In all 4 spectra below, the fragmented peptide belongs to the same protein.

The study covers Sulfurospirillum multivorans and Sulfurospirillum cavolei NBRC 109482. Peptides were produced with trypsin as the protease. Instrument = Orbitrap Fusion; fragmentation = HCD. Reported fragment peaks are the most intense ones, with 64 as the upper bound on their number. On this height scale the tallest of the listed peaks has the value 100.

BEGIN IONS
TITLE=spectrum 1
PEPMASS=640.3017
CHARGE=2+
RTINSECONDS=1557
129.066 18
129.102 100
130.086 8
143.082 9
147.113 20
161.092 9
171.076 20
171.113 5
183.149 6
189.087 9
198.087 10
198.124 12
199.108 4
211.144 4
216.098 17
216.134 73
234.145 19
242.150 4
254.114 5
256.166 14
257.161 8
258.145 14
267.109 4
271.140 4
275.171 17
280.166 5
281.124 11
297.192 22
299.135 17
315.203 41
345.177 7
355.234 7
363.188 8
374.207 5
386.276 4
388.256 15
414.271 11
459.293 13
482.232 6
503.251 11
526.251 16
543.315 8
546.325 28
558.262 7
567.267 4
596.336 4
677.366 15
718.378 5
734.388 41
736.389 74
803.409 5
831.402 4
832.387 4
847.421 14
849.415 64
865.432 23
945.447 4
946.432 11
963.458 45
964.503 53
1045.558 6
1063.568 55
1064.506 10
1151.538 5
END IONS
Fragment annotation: {"147.113": "y1 +K", "275.171": "y2 +Q", "388.256": "y3 +L", "459.293": "y4 +A", "546.325": "y5 +S", "677.366": "y6 +M", "734.388": "y7 +G", "849.415": "y8 +D", "963.458": "y9 +N", "482.232": "y9++", "1064.506": "y10 +T", "1151.538": "y11 +S", "129.066": "b2 +GA", "216.098": "b3 +S", "129.102": "y1-H2O", "130.086": "y1-NH3", "257.161": "y2-H2O", "258.145": "y2-NH3", "831.402": "y8-H2O", "832.387": "y8-NH3", "945.447": "y9-H2O", "946.432": "y9-NH3", "567.267": "y11-H2O++", "198.087": "b3-H2O", "299.135": "b4-H2O"}
Best match: GASTNDGMSALQK, near certain
Likely interfering peptide: SKVVEPLYESK/2 at m/z 639.85, with b2 216.134, y2 234.145, b3 315.203, y3 363.188, b4 414.271, y4 526.251, b5 543.315, y6 736.389, y7 865.432, y8 964.503, b9 1045.558, y9 1063.568

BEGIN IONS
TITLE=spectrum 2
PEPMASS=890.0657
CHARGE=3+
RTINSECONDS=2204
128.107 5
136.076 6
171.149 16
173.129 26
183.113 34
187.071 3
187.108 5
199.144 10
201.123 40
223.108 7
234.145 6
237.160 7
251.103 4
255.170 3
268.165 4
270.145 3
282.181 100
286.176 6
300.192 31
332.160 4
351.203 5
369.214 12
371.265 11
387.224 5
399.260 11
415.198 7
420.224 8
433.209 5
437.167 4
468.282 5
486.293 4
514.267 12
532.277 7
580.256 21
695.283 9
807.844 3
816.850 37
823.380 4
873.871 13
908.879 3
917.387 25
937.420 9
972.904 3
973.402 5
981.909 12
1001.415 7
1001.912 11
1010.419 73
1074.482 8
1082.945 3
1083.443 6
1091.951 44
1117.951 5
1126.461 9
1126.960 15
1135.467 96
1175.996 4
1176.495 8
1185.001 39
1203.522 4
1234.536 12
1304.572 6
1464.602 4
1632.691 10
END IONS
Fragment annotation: {"234.145": "y2 +SK", "420.224": "y3 +W", "580.256": "y4 +C[Carbamidomethyl]", "695.283": "y5 +D", "823.380": "y6 +K", "937.420": "y7 +N", "1074.482": "y8 +H", "1203.522": "y9 +E", "1304.572": "y10 +T", "1464.602": "y11 +C[Carbamidomethyl]", "1632.691": "y13 +PA", "816.850": "y13++", "873.871": "y14++ +N", "917.387": "y15++ +S", "981.909": "y16++ +E", "1010.419": "y17++ +G", "1091.951": "y18++ +Y", "1135.467": "y19++ +S", "1185.001": "y20++ +V", "1234.536": "y21++ +V", "201.123": "b2 +VT", "300.192": "b3 +V", "399.260": "b4 +V", "486.293": "b5 +S", "807.844": "y13-H2O++", "908.879": "y15-NH3++", "972.904": "y16-H2O++", "973.402": "y16-NH3++", "1001.415": "y17-H2O++", "1001.912": "y17-NH3++", "1082.945": "y18-H2O++", "1083.443": "y18-NH3++", "1126.461": "y19-H2O++", "1126.960": "y19-NH3++", "1175.996": "y20-H2O++", "1176.495": "y20-NH3++", "183.113": "b2-H2O", "282.181": "b3-H2O", "468.282": "b5-H2O", "173.129": "a2", "371.265": "a4", "171.149": "internal VV-CO", "187.071": "internal GE", "187.108": "internal VS", "199.144": "internal VV", "223.108": "internal SY-CO", "251.103": "internal SY", "268.165": "internal VVS-H2O", "286.176": "internal VVS", "387.224": "internal TVVS", "437.167": "internal SYGE", "136.076": "imm Y"}
Best match: VTVVSYGESNPAC[Carbamidomethyl]TEHNKDC[Carbamidomethyl]WSK, near certain

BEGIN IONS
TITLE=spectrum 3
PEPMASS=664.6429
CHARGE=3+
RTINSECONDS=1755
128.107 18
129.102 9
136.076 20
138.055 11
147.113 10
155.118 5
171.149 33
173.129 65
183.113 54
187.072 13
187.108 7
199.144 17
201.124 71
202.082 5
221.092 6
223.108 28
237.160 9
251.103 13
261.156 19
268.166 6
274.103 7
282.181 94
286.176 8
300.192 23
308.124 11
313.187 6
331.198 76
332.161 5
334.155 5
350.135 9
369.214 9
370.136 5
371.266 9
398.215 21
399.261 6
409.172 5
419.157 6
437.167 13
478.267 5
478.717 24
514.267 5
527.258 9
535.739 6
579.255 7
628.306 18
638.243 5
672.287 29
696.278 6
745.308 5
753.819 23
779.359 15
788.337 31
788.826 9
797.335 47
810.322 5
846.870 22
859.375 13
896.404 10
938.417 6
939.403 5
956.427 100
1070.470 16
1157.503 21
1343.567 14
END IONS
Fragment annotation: {"147.113": "y1 +K", "261.156": "y2 +N", "398.215": "y3 +H", "527.258": "y4 +E", "628.306": "y5 +T", "788.337": "y6 +C[Carbamidomethyl]", "859.375": "y7 +A", "956.427": "y8 +P", "478.717": "y8++", "1070.470": "y9 +N", "535.739": "y9++", "1157.503": "y10 +S", "579.255": "y10++", "1343.567": "y12 +GE", "672.287": "y12++", "753.819": "y13++ +Y", "797.335": "y14++ +S", "846.870": "y15++ +V", "896.404": "y16++ +V", "201.124": "b2 +VT", "300.192": "b3 +V", "399.261": "b4 +V", "129.102": "y1-H2O", "938.417": "y8-H2O", "939.403": "y8-NH3", "745.308": "y13-NH3++", "788.826": "y14-NH3++", "183.113": "b2-H2O", "282.181": "b3-H2O", "173.129": "a2", "371.266": "a4", "171.149": "internal VV-CO", "187.072": "internal GE", "187.108": "internal VS", "199.144": "internal VV", "202.082": "internal SN", "221.092": "internal YG", "223.108": "internal SY-CO", "251.103": "internal SY", "268.166": "internal VVS-H2O", "274.103": "internal GES", "286.176": "internal VVS", "308.124": "internal SYG", "350.135": "internal YGE", "437.167": "internal SYGE", "696.278": "internal PAC[Carbamidomethyl]TEH", "136.076": "imm Y"}
Best match: VTVVSYGESNPAC[Carbamidomethyl]TEHNK, near certain

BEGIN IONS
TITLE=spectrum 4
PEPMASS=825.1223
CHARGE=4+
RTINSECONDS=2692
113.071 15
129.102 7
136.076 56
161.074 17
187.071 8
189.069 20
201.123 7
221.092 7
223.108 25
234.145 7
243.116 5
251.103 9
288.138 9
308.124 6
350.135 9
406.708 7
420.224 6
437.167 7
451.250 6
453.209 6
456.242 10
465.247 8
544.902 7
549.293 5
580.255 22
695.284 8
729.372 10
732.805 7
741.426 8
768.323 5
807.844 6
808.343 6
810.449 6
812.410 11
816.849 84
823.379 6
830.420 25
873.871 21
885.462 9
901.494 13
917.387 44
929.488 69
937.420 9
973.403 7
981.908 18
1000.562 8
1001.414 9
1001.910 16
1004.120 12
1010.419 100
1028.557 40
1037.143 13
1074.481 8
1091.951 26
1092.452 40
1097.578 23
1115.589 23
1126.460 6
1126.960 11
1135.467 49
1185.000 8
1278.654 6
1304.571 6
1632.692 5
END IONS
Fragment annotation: {"234.145": "y2 +SK", "420.224": "y3 +W", "580.255": "y4 +C[Carbamidomethyl]", "695.284": "y5 +D", "823.379": "y6 +K", "937.420": "y7 +N", "1074.481": "y8 +H", "1304.571": "y10 +TE", "732.805": "y11++ +C[Carbamidomethyl]", "768.323": "y12++ +A", "1632.692": "y13 +P", "816.849": "y13++", "544.902": "y13+++", "873.871": "y14++ +N", "917.387": "y15++ +S", "981.908": "y16++ +E", "1010.419": "y17++ +G", "1091.951": "y18++ +Y", "1135.467": "y19++ +S", "1185.000": "y20++ +V", "1004.120": "y26+++", "1037.143": "y27+++ +V", "189.069": "b2 +GM", "288.138": "b3 +V", "729.372": "b7", "830.420": "b8 +T", "929.488": "b9 +V", "465.247": "b9++", "1028.557": "b10 +V", "1115.589": "b11 +S", "1278.654": "b12 +Y", "129.102": "y1-H2O", "807.844": "y13-H2O++", "808.343": "y13-NH3++", "973.403": "y16-NH3++", "1001.414": "y17-H2O++", "1001.910": "y17-NH3++", "1126.460": "y19-H2O++", "1126.960": "y19-NH3++", "812.410": "b8-H2O", "406.708": "b8-H2O++", "456.242": "b9-H2O++", "1097.578": "b11-H2O", "549.293": "b11-H2O++", "161.074": "a2", "901.494": "a9", "1000.562": "a10", "187.071": "internal AD", "201.123": "internal VT", "221.092": "internal YG", "223.108": "internal SY-CO", "251.103": "internal SY", "308.124": "internal SYG", "350.135": "internal YGE", "437.167": "internal SYGE", "136.076": "imm Y", "1092.452": "y18++ 13C"}
Best match: GMVADRVTVVSYGESNPAC[Carbamidomethyl]TEHNKDC[Carbamidomethyl]WSK, near certain

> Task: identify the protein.
Peptidoglycan-associated lipoprotein (pal, A0AA86ALS5, Sulfurospirillum multivorans).

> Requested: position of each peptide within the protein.
GASTNDGMSALQK (37-49), GMVADRVTVVSYGESNPACTEHNKDCWSK (129-157), VTVVSYGESNPACTEHNK (135-152), VTVVSYGESNPACTEHNKDCWSK (135-157).

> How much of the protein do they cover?
They cover 42 of 167 residues (25%).